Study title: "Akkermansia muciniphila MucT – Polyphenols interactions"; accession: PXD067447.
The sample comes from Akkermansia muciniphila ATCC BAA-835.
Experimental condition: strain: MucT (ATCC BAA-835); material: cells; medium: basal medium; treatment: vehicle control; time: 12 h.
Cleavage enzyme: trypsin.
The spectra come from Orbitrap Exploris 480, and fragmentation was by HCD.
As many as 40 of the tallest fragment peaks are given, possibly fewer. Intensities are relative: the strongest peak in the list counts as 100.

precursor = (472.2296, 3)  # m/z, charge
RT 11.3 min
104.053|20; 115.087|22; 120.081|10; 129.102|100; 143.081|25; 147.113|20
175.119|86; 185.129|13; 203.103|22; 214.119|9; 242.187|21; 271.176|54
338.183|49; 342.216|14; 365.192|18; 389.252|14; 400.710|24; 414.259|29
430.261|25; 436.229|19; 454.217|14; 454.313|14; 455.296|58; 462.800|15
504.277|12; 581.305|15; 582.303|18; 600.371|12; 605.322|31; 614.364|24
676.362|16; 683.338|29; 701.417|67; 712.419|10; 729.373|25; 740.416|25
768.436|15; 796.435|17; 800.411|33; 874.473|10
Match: MNAHSPTATDTLR (very high, 99%)
Modified residues: none; Chemical formula: C57H95N19O21S; Theoretical neutral mass: 1413.6671 Da; Precursor error: -0.1 ppm; Intensity explained: 23%; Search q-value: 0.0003; Order not shown by the fragments: M1-S5, P6-T7, T11-L12
Peak identities:
- y1, 175.12
- y2-NH3, 271.18
- y5, 605.32
- imm. M, 104.05
- y6, 676.36
- y3, 389.25
- y4, 504.28
- y8, 874.47